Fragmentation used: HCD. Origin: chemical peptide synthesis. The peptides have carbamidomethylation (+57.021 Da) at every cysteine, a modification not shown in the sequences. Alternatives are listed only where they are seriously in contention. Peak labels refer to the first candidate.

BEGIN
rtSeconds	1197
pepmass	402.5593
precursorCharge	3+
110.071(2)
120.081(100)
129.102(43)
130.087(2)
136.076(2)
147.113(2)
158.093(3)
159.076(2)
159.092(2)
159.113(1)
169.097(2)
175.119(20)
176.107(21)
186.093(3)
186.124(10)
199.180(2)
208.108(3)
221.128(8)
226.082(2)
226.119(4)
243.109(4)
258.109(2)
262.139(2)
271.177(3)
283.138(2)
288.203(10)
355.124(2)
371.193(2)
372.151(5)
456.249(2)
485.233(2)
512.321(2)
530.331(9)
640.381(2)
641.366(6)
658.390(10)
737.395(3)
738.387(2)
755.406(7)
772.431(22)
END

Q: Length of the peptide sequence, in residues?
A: The peptide has 10 residues.

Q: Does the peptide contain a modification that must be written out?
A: Negative.

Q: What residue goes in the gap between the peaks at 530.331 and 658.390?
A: The residue mass of glutamine (Q) is 128.059, which matches the gap of 128.059.

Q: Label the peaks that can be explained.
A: 120.081 -> imm. F | 158.093 -> y1-NH3 | 159.076 -> internal-TG | 175.119 -> y1 | 186.124 -> internal-GK | 221.128 -> a2 | 243.109 -> internal-NQ | 258.109 -> internal-QE | 271.177 -> y2-NH3 | 288.203 -> y2 | 371.193 -> internal-QEI | 372.151 -> internal-NQE | 485.233 -> internal-NQEI | 512.321 -> y4-H2O | 530.331 -> y4 | 640.381 -> y5-H2O | 641.366 -> y5-NH3 | 658.390 -> y5 | 755.406 -> y6-NH3 | 772.431 -> y6

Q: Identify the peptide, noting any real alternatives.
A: FTGKNQEIIR - 0.99

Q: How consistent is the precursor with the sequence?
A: -0.3 ppm, based on a calculated m/z of 402.5594.